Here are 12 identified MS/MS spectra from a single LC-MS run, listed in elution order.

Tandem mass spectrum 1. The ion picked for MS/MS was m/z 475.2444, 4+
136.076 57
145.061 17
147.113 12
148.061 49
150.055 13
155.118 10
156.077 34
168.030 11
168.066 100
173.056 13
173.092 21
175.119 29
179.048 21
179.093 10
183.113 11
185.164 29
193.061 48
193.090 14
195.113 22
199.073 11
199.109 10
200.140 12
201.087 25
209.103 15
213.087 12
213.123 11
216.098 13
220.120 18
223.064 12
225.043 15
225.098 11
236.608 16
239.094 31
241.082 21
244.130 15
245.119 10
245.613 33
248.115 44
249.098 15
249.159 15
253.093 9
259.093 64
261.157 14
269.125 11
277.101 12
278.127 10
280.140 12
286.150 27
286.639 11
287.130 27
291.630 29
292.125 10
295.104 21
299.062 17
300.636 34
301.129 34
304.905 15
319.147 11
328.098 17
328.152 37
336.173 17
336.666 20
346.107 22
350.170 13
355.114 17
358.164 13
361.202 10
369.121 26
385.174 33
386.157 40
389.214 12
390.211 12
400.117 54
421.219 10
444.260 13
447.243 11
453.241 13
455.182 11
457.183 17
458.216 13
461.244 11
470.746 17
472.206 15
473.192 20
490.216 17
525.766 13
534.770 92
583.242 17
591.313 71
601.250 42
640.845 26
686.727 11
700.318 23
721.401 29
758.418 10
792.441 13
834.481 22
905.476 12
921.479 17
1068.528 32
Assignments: 148.061 [y1 +E] | 277.101 [y2 +E] | 905.476 [y8] | 453.241 [y8^2] | 1068.528 [y9 +Y] | 534.770 [y9^2] | 591.313 [y10^2 +I] | 640.845 [y11^2 +V] | 490.216 [b4] | 245.613 [b4^2] | 259.093 [y2-18] | 458.216 [y4-18] | 280.140 [y5-18^2] | 525.766 [y9-18^2] | 248.115 [b2-18] | 249.098 [b2-17] | 385.174 [b3-18] | 386.157 [b3-17] | 193.090 [b3-18^2] | 472.206 [b4-18] | 473.192 [b4-17] | 236.608 [b4-18^2] | 601.250 [b5-17] | 300.636 [b5-18^2] | 301.129 [b5-17^2] | 700.318 [b6-17] | 350.170 [b6-18^2] | 470.746 [parent-18^4] | 421.219 [internal YTR] | 136.076 [Y immonium]
Best candidate: QHHSQVIYTRATKAEE 90%
Molecular formula: C81H128N26O27 | Explained intensity: 40% | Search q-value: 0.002 | From protein: 40S ribosomal protein S25 (HERILL_LOCUS15778, A0A7R8Z2E4) | Residues: 101-116 | Protein's organism: Hermetia illucens

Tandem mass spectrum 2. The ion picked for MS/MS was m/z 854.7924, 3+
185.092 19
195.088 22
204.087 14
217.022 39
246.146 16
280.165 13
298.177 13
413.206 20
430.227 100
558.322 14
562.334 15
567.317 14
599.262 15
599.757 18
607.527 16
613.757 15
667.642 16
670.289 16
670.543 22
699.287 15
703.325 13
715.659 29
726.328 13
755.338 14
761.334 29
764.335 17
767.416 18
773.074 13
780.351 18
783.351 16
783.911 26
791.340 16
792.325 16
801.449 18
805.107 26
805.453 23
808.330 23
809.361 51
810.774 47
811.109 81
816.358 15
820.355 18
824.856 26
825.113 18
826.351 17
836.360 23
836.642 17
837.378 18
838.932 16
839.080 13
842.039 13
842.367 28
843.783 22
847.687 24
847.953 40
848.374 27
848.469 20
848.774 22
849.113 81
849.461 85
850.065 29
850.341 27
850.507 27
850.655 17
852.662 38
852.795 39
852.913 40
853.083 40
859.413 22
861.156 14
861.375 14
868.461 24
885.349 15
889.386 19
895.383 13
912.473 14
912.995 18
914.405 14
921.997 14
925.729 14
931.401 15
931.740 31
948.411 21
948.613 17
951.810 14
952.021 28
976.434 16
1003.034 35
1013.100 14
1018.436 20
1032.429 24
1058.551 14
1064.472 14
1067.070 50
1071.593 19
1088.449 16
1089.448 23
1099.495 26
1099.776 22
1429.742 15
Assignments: 246.146 [y2 +IN] | 430.227 [y4 +PS] | 558.322 [y5 +K] | 868.461 [y7 +FY] | 567.317 [y9^2 +HK] | 562.334 [b5] | 1429.742 [b12] | 783.911 [b13^2 +H] | 847.953 [b14^2 +K] | 1003.034 [b16^2 +FY] | 1067.070 [b17^2 +K] | 413.206 [y4-17] | 912.473 [b15-18^2] | 912.995 [b15-17^2] | 1058.551 [b17-17^2] | 848.774 [parent-18^3] | 849.113 [parent-17^3] | 280.165 [internal PSI-18] | 298.177 [internal PSI]
Best candidate: KGTFKHTRDTKEHKFYKPSIN 90%
Molecular formula: C116H180N34O32 | Explained intensity: 23% | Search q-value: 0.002 | From protein: Titin (HERILL_LOCUS1044, A0A7R8UD31) | Residues: 3639-3659 | Protein's organism: Hermetia illucens

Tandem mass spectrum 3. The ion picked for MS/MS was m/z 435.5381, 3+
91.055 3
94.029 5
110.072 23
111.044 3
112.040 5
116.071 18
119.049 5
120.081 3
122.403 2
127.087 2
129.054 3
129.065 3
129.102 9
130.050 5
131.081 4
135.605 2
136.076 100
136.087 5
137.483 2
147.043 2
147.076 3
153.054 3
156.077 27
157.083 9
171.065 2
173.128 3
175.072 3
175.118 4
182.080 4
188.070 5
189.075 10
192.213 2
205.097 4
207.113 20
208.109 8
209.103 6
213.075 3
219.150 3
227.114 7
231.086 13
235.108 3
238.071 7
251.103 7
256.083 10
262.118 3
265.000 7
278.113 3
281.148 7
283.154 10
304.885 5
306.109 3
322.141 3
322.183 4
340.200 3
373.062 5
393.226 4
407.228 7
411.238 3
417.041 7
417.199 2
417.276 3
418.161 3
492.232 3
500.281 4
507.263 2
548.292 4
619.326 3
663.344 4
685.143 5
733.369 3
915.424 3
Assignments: 156.077 [y1 +H] | 227.114 [y2 +A] | 340.200 [y3 +I] | 411.238 [y4 +A] | 548.292 [y5 +H] | 619.326 [y6 +A] | 733.369 [y7 +N] | 492.232 [y9^2 +SY] | 235.108 [b2 +YA] | 322.141 [b3 +S] | 209.103 [y2-18] | 393.226 [y4-18] | 207.113 [a2] | 147.076 [internal SS-28] | 175.072 [internal SS] | 251.103 [internal SY] | 278.113 [internal YN] | 110.072 [H immonium] | 136.076 [Y immonium]
Best candidate: YASSYNAHAIAH 99%
Molecular formula: C58H81N17O18 | Explained intensity: 47% | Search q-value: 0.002 | From protein: Uncharacterized protein (HERILL_LOCUS5691, A0A7R8ULH2) | Residues: 68-79 | Protein's organism: Hermetia illucens

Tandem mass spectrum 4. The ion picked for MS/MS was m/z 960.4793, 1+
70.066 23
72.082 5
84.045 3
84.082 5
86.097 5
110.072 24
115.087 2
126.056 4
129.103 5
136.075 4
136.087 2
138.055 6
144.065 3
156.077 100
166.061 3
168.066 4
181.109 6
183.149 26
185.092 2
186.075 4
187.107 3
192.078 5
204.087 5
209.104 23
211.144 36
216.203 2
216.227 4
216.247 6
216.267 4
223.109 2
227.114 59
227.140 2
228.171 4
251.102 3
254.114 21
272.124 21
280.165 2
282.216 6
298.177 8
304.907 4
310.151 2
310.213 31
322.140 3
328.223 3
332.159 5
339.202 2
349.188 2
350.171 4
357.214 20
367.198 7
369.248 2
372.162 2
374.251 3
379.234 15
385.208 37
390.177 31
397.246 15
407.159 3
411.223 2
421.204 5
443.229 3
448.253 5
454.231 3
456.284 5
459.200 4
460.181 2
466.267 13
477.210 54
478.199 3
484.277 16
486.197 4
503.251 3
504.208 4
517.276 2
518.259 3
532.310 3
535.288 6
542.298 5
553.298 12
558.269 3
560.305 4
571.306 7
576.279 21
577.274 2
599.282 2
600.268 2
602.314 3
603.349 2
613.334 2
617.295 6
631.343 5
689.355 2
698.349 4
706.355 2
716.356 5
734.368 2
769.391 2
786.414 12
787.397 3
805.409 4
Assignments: 156.077 [y1 +H] | 227.114 [y2 +A] | 390.177 [y3 +Y] | 477.210 [y4 +S] | 576.279 [y5 +V] | 689.355 [y6 +I] | 786.414 [y7 +P] | 272.124 [b3 +SSP] | 385.208 [b4 +I] | 484.277 [b5 +V] | 571.306 [b6 +S] | 734.368 [b7 +Y] | 805.409 [b8 +A] | 209.104 [y2-18] | 459.200 [y4-18] | 558.269 [y5-18] | 367.198 [b4-18] | 466.267 [b5-18] | 553.298 [b6-18] | 716.356 [b7-18] | 787.397 [b8-18] | 357.214 [a4] | 456.284 [a5] | 183.149 [internal PI-28] | 185.092 [internal SP] | 187.107 [internal VS] | 211.144 [internal PI] | 223.109 [internal SY-28] | 251.102 [internal SY] | 280.165 [internal SPI-18] | 298.177 [internal SPI] | 310.213 [internal PIV] | 322.140 [internal SYA] | 332.159 [internal VSY-18] | 350.171 [internal VSY] | 397.246 [internal SPIV] | 560.305 [internal PIVSY] | 631.343 [internal PIVSYA] | 70.066 [P immonium] | 72.082 [V immonium] | 86.097 [L/I immonium] | 110.072 [H immonium] | 136.075 [Y immonium]
Best candidate: SSPIVSYAH 99%
Molecular formula: C43H65N11O14 | Explained intensity: 75% | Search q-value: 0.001

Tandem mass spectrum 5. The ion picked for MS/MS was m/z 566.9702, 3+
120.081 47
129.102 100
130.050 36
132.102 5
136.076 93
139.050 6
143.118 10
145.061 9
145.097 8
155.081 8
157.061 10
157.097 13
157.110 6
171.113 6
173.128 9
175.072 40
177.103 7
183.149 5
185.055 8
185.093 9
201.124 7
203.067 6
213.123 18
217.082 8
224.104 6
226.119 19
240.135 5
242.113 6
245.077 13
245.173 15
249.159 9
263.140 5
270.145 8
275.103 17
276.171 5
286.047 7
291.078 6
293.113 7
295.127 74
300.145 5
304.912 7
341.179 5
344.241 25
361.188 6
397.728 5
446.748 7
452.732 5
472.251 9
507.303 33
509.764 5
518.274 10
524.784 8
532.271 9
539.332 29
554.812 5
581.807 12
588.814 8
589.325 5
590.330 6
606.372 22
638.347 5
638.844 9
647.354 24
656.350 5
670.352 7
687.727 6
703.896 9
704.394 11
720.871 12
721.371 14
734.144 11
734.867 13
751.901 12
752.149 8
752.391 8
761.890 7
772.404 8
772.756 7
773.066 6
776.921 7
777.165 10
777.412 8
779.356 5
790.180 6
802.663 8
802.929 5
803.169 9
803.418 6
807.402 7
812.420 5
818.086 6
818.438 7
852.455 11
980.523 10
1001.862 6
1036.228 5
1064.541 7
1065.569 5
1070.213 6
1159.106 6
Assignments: 132.102 [y1 +L] | 980.523 [y8] | 554.812 [y9^2 +K] | 590.330 [y10^2 +A] | 647.354 [y11^2 +N] | 703.896 [y12^2 +I] | 130.050 [b1 +[+42.0106]-S] | 293.113 [b2 +Y] | 734.867 [b12^2] | 240.135 [y4-18^2] | 638.347 [y11-18^2] | 638.844 [y11-17^2] | 776.921 [y13-17^2] | 275.103 [b2-18] | 136.076 [Y immonium] | 704.394 [y12^2 13C]
Best candidate: [+42.0106]-SYINAKQAQREHVL 99%
Molecular formula: C74H119N23O23 | Explained intensity: 21% | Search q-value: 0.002 | From protein: Vacuolar proton pump subunit B (HERILL_LOCUS7975, A0A7R8YTU0) | Residues: 2-15 | Protein's organism: Hermetia illucens

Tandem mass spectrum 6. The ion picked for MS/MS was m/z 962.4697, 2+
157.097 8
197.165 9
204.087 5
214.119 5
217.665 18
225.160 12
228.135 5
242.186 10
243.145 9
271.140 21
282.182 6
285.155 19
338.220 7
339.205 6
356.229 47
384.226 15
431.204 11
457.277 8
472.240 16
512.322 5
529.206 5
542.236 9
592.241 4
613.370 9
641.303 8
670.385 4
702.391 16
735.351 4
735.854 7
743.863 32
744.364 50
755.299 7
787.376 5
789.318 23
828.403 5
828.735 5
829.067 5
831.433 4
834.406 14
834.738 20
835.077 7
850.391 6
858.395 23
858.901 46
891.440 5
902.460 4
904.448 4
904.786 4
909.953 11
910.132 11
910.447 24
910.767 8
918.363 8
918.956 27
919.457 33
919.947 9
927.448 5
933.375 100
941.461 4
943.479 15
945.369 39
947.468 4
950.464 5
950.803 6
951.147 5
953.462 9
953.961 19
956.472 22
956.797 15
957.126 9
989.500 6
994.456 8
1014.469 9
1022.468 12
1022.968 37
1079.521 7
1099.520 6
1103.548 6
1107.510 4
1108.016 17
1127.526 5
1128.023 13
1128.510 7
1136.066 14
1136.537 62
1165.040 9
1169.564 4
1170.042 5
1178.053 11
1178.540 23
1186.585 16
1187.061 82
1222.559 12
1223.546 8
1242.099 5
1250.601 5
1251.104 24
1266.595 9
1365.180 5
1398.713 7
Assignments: 702.391 [y7] | 831.433 [y8 +E] | 902.460 [y9 +A] | 989.500 [y10 +S] | 1103.548 [y11 +N] | 1266.595 [y12 +Y] | 431.204 [b3 +[-17.0265]-QYR] | 1022.468 [b8] | 1222.559 [b10 +AE] | 909.953 [b16^2] | 542.236 [b4-17] | 641.303 [b5-17] | 953.462 [parent-18^2] | 953.961 [parent-17^2]
Best candidate: [-17.0265]-QYRQVYNSAEAGAQIRS 90%
Molecular formula: C82H126N26O28 | Explained intensity: 10% | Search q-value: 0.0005 | From protein: Pupal cuticle protein Edg-78E (HERILL_LOCUS13171, A0A7R8V1E0) | Residues: 17-33 | Protein's organism: Hermetia illucens

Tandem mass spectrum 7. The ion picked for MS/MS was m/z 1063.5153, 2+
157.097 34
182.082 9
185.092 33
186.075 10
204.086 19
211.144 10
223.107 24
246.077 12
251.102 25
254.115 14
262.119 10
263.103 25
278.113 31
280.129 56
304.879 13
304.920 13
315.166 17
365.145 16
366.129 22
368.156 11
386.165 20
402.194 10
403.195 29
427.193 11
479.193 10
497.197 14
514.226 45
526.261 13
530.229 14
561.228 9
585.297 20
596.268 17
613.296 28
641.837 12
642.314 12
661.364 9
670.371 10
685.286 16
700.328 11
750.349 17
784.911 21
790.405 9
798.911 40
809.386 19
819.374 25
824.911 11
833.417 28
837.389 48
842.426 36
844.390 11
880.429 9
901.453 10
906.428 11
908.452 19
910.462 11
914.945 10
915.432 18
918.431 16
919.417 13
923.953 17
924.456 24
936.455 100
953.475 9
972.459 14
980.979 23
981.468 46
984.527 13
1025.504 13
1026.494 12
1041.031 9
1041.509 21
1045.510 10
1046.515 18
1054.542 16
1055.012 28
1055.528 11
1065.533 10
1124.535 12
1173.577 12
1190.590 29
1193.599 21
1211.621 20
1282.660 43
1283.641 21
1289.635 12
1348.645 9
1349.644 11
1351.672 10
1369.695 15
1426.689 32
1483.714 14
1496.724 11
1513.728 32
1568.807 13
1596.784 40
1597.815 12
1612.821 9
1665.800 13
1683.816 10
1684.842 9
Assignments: 280.129 [y2 +NF] | 530.229 [y4 +SY] | 844.390 [y8] | 915.432 [y9 +A] | 1190.590 [y11 +KF] | 1289.635 [y12 +V] | 1513.728 [y14 +SH] | 1612.821 [y15 +V] | 185.092 [b2 +SP] | 386.165 [b4 +SN] | 514.226 [b5 +Q] | 613.296 [b6 +V] | 700.328 [b7 +S] | 837.389 [b8 +H] | 936.455 [b9 +V] | 1211.621 [b11 +KF] | 1282.660 [b12 +A] | 641.837 [b12^2] | 1369.695 [b13 +S] | 1426.689 [b14 +G] | 1483.714 [b15 +G] | 1596.784 [b16 +L] | 798.911 [b16^2] | 1683.816 [b17 +S] | 842.426 [b17^2] | 923.953 [b18^2 +Y] | 980.979 [b19^2 +N] | 262.119 [y2-18] | 263.103 [y2-17] | 1173.577 [y11-17] | 1496.724 [y14-17] | 254.115 [b3-18] | 368.156 [b4-18] | 497.197 [b5-17] | 596.268 [b6-17] | 819.374 [b8-18] | 918.431 [b9-18] | 919.417 [b9-17] | 1193.599 [b11-18] | 1351.672 [b13-18] | 790.405 [b16-17^2] | 833.417 [b17-18^2] | 914.945 [b18-18^2] | 972.459 [b19-17^2] | 157.097 [a2] | 585.297 [a6] | 809.386 [a8] | 1055.012 [parent-17^2] | 223.107 [internal SY-28] | 251.102 [internal SY] | 278.113 [internal YN] | 315.166 [internal QVS] | 365.145 [internal SYN] | 427.193 [internal PSNQ] | 526.261 [internal PSNQV] | 924.456 [b18^2 13C]
Best candidate: SPSNQVSHVKFASGGLSYNF 99%
Molecular formula: C95H140N26O30 | Explained intensity: 68% | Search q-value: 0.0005 | From protein: Uncharacterized protein (HERILL_LOCUS13034, A0A7R8V1P6) | Residues: 169-188 | Protein's organism: Hermetia illucens

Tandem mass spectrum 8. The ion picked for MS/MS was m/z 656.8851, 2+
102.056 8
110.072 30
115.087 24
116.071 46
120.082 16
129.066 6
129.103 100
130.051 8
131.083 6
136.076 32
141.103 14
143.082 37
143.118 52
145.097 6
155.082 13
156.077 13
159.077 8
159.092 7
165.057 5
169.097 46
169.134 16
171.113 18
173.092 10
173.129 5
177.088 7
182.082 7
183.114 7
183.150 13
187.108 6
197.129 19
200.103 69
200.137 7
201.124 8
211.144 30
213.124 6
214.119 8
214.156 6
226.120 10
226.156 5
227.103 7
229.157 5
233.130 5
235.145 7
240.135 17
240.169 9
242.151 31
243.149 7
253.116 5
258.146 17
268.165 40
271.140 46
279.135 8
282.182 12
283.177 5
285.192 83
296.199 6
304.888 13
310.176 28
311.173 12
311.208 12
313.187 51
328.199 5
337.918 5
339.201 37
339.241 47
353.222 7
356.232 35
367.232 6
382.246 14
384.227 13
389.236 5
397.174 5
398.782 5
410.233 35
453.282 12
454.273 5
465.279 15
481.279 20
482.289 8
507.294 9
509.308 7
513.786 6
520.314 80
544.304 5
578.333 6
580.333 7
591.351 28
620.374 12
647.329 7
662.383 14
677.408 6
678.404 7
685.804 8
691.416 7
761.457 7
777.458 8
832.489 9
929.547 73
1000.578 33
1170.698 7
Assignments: 182.082 [y1 +Y] | 310.176 [y2 +K] | 520.314 [y4 +PL] | 591.351 [y5 +A] | 662.383 [y6 +A] | 761.457 [y7 +V] | 832.489 [y8 +A] | 929.547 [y9 +P] | 465.279 [y9^2] | 1000.578 [y10 +A] | 1170.698 [y12 +GI] | 143.082 [b2 +AA] | 200.103 [b3 +G] | 313.187 [b4 +I] | 384.227 [b5 +A] | 481.279 [b6 +P] | 115.087 [a2] | 285.192 [a4] | 356.232 [a5] | 453.282 [a6] | 240.135 [internal APA] | 242.151 [internal AGI] | 268.165 [internal PAV] | 282.182 [internal IAP] | 339.201 [internal GIAP] | 339.241 [internal PLK] | 353.222 [internal IAPA] | 507.294 [internal PAVAAP] | 136.076 [Y immonium]
Best candidate: AAGIAPAVAAPLKY 99%
Molecular formula: C62H101N15O16 | Explained intensity: 49% | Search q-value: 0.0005 | From protein: Uncharacterized protein (HERILL_LOCUS5708, A0A7R8UKU6) | Residues: 90-103 | Protein's organism: Hermetia illucens

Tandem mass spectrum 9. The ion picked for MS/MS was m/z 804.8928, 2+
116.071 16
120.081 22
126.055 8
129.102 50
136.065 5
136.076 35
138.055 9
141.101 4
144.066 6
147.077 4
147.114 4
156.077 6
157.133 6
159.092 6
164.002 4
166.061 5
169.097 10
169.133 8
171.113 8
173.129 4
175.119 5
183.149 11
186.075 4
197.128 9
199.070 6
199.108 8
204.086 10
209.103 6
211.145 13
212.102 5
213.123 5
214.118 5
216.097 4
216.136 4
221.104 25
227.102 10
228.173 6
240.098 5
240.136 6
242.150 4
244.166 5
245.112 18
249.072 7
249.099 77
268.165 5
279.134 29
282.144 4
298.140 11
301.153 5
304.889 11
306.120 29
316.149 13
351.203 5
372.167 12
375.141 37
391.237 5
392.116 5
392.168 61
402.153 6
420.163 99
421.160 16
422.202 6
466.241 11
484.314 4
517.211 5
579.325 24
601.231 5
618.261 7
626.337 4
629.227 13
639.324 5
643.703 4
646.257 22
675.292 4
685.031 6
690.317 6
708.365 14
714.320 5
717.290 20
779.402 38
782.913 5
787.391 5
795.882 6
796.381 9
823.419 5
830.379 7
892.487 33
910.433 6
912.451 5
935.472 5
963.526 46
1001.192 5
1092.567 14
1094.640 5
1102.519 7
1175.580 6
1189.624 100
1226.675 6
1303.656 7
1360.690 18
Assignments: 466.241 [y4] | 579.325 [y5 +I] | 708.365 [y6 +E] | 779.402 [y7 +A] | 892.487 [y8 +L] | 963.526 [y9 +A] | 1092.567 [y10 +E] | 1189.624 [y11 +P] | 1303.656 [y12 +N] | 1360.690 [y13 +G] | 249.099 [b2 +[-17.0265]-QH] | 306.120 [b3 +G] | 420.163 [b4 +N] | 517.211 [b5 +P] | 646.257 [b6 +E] | 717.290 [b7 +A] | 830.379 [b8 +L] | 402.153 [b4-18] | 629.227 [b6-17] | 221.104 [a2] | 392.168 [a4] | 618.261 [a6] | 795.882 [parent-18^2] | 796.381 [parent-17^2] | 199.108 [internal PE-28] | 212.102 [internal NP] | 227.102 [internal PE] | 298.140 [internal PEA] | 120.081 [F immonium]
Best candidate: [-17.0265]-QHGNPEALAEIRSFG 99%
Molecular formula: C70H105N21O23 | Explained intensity: 56% | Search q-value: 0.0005 | From protein: Uncharacterized protein (HERILL_LOCUS13160, A0A7R8Z063) | Residues: 17-31 | Protein's organism: Hermetia illucens

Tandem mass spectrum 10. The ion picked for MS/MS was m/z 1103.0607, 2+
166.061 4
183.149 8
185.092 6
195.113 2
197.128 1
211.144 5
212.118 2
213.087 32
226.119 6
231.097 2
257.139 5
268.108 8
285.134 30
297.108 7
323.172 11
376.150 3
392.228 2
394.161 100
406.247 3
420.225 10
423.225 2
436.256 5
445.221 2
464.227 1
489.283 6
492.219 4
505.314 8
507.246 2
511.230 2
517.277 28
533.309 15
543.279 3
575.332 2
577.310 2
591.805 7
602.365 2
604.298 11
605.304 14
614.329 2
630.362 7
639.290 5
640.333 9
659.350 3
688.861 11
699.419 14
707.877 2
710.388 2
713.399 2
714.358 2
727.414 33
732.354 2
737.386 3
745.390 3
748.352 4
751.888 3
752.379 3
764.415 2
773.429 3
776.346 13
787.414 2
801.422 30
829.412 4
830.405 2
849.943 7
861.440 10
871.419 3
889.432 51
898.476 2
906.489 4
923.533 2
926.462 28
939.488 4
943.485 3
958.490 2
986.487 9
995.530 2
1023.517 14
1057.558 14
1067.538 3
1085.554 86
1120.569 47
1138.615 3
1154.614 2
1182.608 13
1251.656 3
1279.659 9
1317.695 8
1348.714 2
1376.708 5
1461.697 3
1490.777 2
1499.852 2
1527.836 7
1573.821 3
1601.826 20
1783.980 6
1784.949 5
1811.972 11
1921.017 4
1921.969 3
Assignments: 297.108 [y2 +DY] | 394.161 [y3 +P] | 507.246 [y4 +I] | 604.298 [y5 +P] | 732.354 [y6 +Q] | 829.412 [y7 +P] | 926.462 [y8 +P] | 1023.517 [y9 +P] | 1120.569 [y10 +P] | 285.134 [b2 +FH] | 511.230 [b4 +PE] | 639.290 [b6 +GA] | 776.346 [b7 +H] | 889.432 [b8 +L] | 986.487 [b9 +P] | 1085.554 [b10 +V] | 543.279 [b10^2] | 1182.608 [b11 +P] | 591.805 [b11^2] | 1279.659 [b12 +P] | 640.333 [b12^2] | 1376.708 [b13 +P] | 688.861 [b13^2] | 737.386 [b14^2 +P] | 1601.826 [b15 +Q] | 801.422 [b15^2] | 849.943 [b16^2 +P] | 1811.972 [b17 +I] | 906.489 [b17^2] | 376.150 [y3-18] | 871.419 [b8-18] | 1067.538 [b10-18] | 257.139 [a2] | 748.352 [a7] | 861.440 [a8] | 958.490 [a9] | 1057.558 [a10] | 1154.614 [a11] | 1251.656 [a12] | 1348.714 [a13] | 1573.821 [a15] | 183.149 [internal LP-28] | 185.092 [internal PD-28] | 195.113 [internal PP] | 197.128 [internal PV] | 211.144 [internal LP] | 213.087 [internal PD] | 226.119 [internal PQ] | 323.172 [internal PPQ] | 420.225 [internal PPPQ] | 423.225 [internal PIPD] | 436.256 [internal PQPI] | 492.219 [internal PEGAH] | 517.277 [internal PPPPQ] | 533.309 [internal PPQPI] | 605.304 [internal PEGAHL] | 614.329 [internal PPPPQP] | 630.362 [internal PPPQPI]
Best candidate: FHPEGAHLPVPPPPQPIPDY 99%
Molecular formula: C106H149N25O27 | Explained intensity: 81% | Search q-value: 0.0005

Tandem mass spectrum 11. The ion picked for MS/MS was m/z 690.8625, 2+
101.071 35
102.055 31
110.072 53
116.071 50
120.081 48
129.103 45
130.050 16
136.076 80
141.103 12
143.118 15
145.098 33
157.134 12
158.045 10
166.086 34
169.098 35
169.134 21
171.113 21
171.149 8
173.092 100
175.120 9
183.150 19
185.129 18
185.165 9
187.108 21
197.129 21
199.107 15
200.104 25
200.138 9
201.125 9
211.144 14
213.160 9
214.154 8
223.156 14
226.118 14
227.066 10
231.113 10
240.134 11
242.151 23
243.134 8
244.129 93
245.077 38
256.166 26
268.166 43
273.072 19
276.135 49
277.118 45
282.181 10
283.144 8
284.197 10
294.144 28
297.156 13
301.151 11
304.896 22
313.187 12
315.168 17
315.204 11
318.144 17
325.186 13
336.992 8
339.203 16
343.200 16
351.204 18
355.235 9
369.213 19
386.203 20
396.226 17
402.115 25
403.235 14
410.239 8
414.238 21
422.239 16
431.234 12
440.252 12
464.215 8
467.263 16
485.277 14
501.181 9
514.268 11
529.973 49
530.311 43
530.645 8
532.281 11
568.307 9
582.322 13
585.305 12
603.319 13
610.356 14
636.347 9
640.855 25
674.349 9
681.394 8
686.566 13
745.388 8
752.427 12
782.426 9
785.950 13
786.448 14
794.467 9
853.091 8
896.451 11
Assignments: 166.086 [y1 +F] | 294.144 [y2 +Q] | 896.451 [y8] | 173.092 [b2 +TA] | 244.129 [b3 +A] | 343.200 [b4 +V] | 414.238 [b5 +A] | 485.277 [b6 +A] | 582.322 [b7 +P] | 681.394 [b8 +V] | 752.427 [b9 +A] | 276.135 [y2-18] | 277.118 [y2-17] | 226.118 [b3-18] | 325.186 [b4-18] | 396.226 [b5-18] | 467.263 [b6-18] | 145.098 [a2] | 315.204 [a4] | 240.134 [internal AAP] | 242.151 [internal AAV] | 268.166 [internal APV] | 301.151 [internal TAQ] | 313.187 [internal AAVA] | 339.203 [internal VAAP] | 464.215 [internal YTAQ] | 101.071 [Q immonium] | 120.081 [F immonium] | 136.076 [Y immonium]
Best candidate: TAAVAAPVAYTAQF 99%
Molecular formula: C64H97N15O19 | Explained intensity: 41% | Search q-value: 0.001 | From protein: Calphotin-like (HERILL_LOCUS5707, A0A7R8UL47) | Residues: 215-228 | Protein's organism: Hermetia illucens

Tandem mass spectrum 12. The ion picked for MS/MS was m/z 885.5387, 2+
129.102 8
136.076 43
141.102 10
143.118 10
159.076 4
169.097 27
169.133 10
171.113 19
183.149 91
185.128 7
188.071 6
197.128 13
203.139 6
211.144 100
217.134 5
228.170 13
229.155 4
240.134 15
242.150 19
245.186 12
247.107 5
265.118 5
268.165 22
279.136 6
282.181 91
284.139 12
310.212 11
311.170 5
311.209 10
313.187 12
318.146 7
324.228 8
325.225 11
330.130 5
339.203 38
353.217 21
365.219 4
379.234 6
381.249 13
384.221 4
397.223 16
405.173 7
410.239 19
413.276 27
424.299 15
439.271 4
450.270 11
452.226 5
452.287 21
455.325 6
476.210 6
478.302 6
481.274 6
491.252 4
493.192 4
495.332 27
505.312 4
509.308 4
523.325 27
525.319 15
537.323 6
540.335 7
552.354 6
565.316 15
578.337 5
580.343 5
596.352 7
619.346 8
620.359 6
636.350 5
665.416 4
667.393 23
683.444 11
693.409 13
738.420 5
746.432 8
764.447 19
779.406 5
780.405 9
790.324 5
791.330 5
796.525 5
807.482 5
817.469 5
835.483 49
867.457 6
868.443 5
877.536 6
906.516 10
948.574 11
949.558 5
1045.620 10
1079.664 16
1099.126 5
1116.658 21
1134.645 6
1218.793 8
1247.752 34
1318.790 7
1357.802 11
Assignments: 203.139 [y2 +AL] | 413.276 [y4 +PL] | 683.444 [y7 +KAA] | 796.525 [y8 +L] | 1079.664 [y10 +PW] | 540.335 [y10^2] | 1247.752 [y12 +PA] | 1318.790 [y13 +A] | 171.113 [b2 +GL] | 242.150 [b3 +A] | 339.203 [b4 +P] | 452.287 [b5 +L] | 523.325 [b6 +A] | 1357.802 [b14] | 185.128 [y2-18] | 505.312 [b6-18] | 143.118 [a2] | 311.209 [a4] | 495.332 [a6]
Best candidate: GLAPLAPAPWLKAAPLAL 99%
Molecular formula: C87H140N20O19 | Explained intensity: 23% | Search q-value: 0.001 | From protein: Uncharacterized protein (HERILL_LOCUS5641, A0A7R8UKQ7) | Residues: 17-34 | Protein's organism: Hermetia illucens

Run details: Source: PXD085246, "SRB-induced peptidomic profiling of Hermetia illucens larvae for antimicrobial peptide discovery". Source species: Hermetia illucens. Whole larvae collected 24 h after injection were ground in liquid nitrogen and lysed in 8 M urea with protease inhibitor, sonicated and centrifuged; peptides were collected by ultrafiltration and analysed by EASY-nLC 1200 nanoLC-MS/MS on a Q Exactive HF-X. Experimental condition: material: whole larvae; time: fifth-instar larvae, 24 h after challenge; treatment: untreated control; extract: 8 M urea lysate, ultrafiltration filtrate (peptides). The spectra come from peptides that were not subjected to protease digestion. The instrument was Q Exactive HF-X, and the fragmentation method was HCD.